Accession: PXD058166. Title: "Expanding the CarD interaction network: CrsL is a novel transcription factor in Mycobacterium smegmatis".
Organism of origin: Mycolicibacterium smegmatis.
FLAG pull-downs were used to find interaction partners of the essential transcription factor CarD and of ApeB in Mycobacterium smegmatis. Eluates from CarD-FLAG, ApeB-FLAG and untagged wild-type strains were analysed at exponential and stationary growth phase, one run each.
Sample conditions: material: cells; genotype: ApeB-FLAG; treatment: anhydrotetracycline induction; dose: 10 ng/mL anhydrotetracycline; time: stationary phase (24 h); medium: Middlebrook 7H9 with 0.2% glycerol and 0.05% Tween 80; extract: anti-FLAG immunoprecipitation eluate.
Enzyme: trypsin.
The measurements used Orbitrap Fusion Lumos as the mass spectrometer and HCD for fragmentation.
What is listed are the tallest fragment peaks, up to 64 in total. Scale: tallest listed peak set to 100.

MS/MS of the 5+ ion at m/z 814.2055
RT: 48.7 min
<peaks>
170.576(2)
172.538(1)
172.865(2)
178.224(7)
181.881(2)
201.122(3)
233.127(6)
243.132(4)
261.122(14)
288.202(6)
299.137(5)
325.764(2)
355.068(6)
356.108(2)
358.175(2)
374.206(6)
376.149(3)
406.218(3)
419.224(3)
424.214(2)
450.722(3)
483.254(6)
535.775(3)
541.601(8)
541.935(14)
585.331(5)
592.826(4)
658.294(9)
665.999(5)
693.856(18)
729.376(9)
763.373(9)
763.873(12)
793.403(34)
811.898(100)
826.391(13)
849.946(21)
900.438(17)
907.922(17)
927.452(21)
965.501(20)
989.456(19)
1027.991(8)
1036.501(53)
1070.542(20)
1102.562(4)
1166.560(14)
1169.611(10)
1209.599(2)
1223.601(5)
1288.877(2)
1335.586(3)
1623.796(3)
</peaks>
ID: NFRDVTRVPVSDAQLEEDPYLPPYYHPGPEAPEIR
Assignment confidence: 0.90
Mods: none
Chemical formula: C184H272N48O57
Intensity explained: 70%
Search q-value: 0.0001
Protein: Pyruvate dehydrogenase E1 component (aceE, A0R0B0)
Protein positions: 449-483
Organism: Mycolicibacterium smegmatis
Measured neutral mass: 4065.991 Da
Residues whose order the peaks leave open: N1-V10, S11-D12, E16-D18, P19-Y20, P23-Y25, P27-G28, P29-E30, A31-E33, I34-R35
Peak assignments:
ion	m/z
int(VT)	201.122
int(PY-CO)	233.127
int(LE)	243.132
int(PY)	261.122
y2	288.202
b6-H2O++	358.175
int(PYL)	374.206
int(DPY)	376.149
y7++	406.218
y9++	483.254
y14+++	541.601
y14+++ isotope	541.935
y5	585.331
b10++	592.826
int(PPYYH)	658.294
y17+++	665.999
b12++	693.856
b13++	729.376
y13++	763.373
y13++ isotope	763.873
b14++	793.403
y14++	811.898
b15++	849.946
y9	965.501
b18-NH3++	1027.991
b18++	1036.501
y10	1102.562
b20++	1166.560